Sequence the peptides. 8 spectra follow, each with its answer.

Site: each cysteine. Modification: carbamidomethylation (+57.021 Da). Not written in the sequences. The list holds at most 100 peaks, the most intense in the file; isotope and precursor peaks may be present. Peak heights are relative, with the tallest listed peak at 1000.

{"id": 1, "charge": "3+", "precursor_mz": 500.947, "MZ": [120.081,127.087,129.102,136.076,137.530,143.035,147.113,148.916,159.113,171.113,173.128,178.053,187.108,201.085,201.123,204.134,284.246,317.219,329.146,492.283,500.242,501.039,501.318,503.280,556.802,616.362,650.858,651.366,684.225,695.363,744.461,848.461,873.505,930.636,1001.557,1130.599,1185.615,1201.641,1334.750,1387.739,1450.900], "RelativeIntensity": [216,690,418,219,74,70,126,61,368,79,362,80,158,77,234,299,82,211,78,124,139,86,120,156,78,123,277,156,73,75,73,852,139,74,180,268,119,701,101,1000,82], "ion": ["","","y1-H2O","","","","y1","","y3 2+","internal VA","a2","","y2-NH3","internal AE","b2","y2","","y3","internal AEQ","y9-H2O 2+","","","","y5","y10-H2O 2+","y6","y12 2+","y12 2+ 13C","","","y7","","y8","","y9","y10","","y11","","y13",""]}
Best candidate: ISVAEQEKIGEIGK
ID confidence: high, 99%

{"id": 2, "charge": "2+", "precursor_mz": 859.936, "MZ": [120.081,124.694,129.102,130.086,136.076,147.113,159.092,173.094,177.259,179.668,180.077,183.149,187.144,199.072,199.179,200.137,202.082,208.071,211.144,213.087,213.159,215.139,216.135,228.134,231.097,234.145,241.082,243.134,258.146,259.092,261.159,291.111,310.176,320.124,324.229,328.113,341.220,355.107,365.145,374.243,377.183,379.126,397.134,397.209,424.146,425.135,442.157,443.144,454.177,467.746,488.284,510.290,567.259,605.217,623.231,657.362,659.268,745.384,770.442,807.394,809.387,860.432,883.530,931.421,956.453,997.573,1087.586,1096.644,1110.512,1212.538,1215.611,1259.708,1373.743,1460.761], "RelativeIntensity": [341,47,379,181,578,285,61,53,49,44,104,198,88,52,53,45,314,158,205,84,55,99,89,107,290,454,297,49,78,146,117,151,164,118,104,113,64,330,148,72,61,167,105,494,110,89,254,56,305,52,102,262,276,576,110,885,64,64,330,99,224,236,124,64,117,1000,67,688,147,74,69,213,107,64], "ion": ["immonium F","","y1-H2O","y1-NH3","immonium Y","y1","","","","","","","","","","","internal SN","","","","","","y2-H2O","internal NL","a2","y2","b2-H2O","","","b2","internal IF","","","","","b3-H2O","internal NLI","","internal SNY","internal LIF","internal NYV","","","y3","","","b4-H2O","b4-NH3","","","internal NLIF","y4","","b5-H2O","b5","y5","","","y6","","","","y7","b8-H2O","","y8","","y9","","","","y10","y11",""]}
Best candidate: EESNYVNLIFLYSK
ID confidence: high, 99%

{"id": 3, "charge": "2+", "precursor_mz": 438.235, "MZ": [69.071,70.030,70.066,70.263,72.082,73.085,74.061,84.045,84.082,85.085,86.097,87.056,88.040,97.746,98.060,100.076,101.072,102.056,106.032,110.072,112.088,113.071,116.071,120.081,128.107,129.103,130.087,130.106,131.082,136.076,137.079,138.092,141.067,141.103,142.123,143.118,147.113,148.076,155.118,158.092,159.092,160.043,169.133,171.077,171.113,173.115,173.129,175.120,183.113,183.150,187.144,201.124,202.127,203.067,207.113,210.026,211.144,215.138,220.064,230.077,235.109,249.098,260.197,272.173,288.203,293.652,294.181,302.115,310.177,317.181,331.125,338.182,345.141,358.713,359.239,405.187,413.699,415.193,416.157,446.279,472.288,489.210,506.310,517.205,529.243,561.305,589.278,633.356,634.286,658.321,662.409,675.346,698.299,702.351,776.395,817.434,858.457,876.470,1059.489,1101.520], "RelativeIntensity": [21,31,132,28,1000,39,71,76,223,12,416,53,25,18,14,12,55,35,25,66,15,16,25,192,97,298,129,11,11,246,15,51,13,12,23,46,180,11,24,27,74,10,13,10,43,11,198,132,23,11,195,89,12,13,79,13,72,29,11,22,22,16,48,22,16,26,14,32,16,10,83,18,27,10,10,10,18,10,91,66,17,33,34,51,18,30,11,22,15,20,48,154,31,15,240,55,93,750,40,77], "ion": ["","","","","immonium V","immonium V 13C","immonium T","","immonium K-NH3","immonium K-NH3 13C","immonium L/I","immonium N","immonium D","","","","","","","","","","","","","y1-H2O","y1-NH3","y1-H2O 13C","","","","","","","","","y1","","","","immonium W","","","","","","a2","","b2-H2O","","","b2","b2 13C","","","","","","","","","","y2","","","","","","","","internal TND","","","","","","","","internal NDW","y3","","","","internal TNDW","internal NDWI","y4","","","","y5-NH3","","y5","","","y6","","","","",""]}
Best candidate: VTNDWIK
ID confidence: high, 99%

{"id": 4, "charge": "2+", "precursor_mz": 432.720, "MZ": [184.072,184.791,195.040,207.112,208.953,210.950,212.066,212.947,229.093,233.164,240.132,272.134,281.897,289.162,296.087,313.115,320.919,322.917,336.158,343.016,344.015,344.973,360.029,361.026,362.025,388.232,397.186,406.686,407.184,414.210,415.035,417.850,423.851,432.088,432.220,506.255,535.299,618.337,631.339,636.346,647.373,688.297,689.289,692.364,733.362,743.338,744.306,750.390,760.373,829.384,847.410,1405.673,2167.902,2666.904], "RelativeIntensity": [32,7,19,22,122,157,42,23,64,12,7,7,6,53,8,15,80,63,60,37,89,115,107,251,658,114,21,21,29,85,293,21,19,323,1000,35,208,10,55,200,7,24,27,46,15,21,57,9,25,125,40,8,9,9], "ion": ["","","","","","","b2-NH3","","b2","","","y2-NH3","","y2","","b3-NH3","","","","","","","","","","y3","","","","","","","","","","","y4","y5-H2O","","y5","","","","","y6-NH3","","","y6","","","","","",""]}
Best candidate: NNTFVNR
ID confidence: high, 99%

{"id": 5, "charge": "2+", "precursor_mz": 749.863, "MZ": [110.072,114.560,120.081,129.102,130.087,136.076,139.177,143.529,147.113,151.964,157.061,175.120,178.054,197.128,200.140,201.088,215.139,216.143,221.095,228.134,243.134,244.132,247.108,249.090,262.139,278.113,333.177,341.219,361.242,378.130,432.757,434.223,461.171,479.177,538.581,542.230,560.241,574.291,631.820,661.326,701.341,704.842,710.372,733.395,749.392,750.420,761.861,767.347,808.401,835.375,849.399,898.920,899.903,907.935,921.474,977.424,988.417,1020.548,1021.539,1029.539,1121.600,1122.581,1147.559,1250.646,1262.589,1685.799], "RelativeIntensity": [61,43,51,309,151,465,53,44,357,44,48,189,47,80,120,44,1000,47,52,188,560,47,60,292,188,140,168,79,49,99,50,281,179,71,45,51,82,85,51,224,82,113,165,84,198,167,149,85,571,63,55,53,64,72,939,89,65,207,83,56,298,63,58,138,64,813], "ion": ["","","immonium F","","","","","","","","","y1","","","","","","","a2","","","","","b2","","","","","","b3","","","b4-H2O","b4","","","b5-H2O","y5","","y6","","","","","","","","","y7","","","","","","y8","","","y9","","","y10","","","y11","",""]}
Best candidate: M(+15.99)TETVIFSGNIDR
ID confidence: high, 99%

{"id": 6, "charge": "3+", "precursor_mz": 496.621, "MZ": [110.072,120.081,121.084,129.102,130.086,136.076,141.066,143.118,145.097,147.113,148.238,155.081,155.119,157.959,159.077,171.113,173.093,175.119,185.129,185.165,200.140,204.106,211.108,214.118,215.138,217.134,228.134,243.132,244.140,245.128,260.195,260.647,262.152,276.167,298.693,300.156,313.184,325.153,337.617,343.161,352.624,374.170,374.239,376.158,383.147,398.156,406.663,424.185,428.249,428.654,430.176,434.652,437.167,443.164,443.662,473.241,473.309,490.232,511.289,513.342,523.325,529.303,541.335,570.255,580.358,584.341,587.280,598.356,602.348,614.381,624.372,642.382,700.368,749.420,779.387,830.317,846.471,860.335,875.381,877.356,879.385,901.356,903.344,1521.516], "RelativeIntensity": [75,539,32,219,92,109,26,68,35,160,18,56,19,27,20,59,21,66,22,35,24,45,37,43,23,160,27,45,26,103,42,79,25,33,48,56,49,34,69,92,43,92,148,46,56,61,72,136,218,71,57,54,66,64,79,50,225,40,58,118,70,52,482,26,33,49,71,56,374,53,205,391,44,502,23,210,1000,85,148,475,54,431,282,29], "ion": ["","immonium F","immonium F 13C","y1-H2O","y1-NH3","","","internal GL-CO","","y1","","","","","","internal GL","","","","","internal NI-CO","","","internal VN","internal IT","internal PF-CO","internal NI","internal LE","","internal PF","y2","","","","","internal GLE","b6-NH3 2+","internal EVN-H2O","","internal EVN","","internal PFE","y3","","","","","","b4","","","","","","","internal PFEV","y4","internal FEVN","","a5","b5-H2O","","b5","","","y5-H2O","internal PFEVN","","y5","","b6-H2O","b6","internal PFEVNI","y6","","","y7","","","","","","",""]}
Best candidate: KGLEITPFEVNIK
ID confidence: high, 99%

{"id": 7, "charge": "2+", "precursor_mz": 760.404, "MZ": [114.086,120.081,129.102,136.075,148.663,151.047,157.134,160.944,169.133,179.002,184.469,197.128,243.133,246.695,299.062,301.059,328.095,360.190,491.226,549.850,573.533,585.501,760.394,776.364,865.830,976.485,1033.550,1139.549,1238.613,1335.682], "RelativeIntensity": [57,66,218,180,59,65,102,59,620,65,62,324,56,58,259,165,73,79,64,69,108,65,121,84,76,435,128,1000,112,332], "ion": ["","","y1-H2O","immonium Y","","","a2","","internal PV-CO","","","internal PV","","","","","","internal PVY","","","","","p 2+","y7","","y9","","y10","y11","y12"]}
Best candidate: LAPVYSLDQADTVK
ID confidence: fairly high, 90%

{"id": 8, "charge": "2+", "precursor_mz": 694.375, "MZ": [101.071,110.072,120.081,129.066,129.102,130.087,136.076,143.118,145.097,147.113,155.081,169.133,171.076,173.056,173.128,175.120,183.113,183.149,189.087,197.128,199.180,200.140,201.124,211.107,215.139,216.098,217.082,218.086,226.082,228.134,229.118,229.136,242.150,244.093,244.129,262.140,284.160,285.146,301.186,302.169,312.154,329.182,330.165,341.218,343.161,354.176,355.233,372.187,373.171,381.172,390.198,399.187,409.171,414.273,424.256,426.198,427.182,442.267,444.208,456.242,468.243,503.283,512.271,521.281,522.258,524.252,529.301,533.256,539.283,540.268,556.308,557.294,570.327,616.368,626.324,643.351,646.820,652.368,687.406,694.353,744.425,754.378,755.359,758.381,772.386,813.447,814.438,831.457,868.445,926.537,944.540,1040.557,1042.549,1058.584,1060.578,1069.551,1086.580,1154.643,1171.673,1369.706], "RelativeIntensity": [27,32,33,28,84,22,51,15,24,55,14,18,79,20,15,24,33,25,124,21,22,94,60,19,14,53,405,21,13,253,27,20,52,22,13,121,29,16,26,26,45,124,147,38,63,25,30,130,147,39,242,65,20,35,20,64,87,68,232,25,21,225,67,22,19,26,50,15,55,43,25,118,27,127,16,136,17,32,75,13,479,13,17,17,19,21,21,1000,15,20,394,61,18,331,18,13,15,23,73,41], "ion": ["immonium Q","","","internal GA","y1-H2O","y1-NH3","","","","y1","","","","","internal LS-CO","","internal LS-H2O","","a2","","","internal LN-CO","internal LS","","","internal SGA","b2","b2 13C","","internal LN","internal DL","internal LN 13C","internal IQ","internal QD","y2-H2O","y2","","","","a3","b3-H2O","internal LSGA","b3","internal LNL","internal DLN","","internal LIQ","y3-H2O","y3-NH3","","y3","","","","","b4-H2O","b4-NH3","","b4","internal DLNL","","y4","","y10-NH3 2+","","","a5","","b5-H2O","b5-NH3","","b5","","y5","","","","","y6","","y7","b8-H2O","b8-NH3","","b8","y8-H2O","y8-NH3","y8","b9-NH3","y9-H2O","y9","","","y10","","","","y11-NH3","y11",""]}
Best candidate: TDLNLSGALIQDK
ID confidence: high, 99%

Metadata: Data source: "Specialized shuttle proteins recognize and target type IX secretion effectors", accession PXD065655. The biological source of the sample is Flavobacterium johnsoniae. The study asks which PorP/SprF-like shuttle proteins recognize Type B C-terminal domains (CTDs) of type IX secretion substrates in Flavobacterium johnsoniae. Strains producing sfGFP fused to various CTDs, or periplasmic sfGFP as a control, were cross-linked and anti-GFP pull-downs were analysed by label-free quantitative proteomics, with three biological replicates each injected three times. The proteins were cleaved with trypsin. Mass spectrometer used: Q Exactive Plus. The peak lists were processed by MaxQuant, which moves fragments of known charge to their 1+ m/z.